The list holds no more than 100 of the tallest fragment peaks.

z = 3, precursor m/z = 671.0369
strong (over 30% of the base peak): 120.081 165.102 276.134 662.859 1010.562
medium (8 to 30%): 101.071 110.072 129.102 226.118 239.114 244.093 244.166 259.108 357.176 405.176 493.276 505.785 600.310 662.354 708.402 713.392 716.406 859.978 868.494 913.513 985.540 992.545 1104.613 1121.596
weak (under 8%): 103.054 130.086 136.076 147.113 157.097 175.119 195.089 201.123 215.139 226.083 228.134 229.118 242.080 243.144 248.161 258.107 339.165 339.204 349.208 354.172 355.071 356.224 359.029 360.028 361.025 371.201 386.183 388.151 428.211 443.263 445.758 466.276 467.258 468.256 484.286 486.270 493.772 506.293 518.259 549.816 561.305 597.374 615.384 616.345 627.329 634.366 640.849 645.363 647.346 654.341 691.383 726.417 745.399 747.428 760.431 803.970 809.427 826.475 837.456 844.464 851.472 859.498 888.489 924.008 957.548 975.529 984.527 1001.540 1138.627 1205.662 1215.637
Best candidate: FQELLNKQPSLLNHTTK, firm, 99%
Mods: none
Theoretical neutral mass: 2010.0898 Da
Intensity explained: 53%
Bond coverage: 13 of 16
Protein: T-complex protein 11 homolog (TCP11, Q8WWU5)
Position in protein: 230-246
Organism: Homo sapiens
Neutral mass: 2010.089 Da
Stretches of unproven order: F1-Q2, L5-K7
Fragment annotation: 147.11 [y1]; 248.16 [y2]; 349.21 [y3]; 486.27 [y4]; 600.31 [y5]; 713.39 [y6]; 826.48 [y7]; 913.51 [y8]; 1010.56 [y9]; 505.79 [y9++]; 1138.63 [y10]; 747.43 [y13++]; 803.97 [y14++]; 868.49 [y15++]; 276.13 [b2]; 405.18 [b3]; 518.26 [b4]; 1001.54 [b8]; 129.10 [y1-H2O]; 130.09 [y1-NH3]; 468.26 [y4-H2O]; 992.55 [y9-H2O]; 1121.60 [y10-NH3]; 561.31 [y10-NH3++]; 859.98 [y15-NH3++]; 259.11 [b2-NH3]; 388.15 [b3-NH3]; 984.53 [b8-NH3]; 640.85 [b11-H2O++]; 201.12 [internal SL]; 226.12 [internal QP]; 228.13 [internal LN]; 243.14 [internal NK]; 258.11 [internal QE]; 371.20 [internal NKQ]; 484.29 [internal LNKQ]; 101.07 [imm Q]; 110.07 [imm H]; 120.08 [imm F]
Probably mixed in: HTFLQAGLSVGGR [z=2] - 175.12 [y1]; 239.11 [b2]; 386.18 [b3]; 627.33 [b5]; 645.36 [y7]; 716.41 [y8]; 844.46 [y9]; 957.55 [y10]; 1104.61 [y11]; 1205.66 [y12]

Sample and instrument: Species: Homo sapiens. Conditions of this sample: material: ejaculated spermatozoa. The peptides come from proteins digested with trypsin. Ions fragmented via HCD.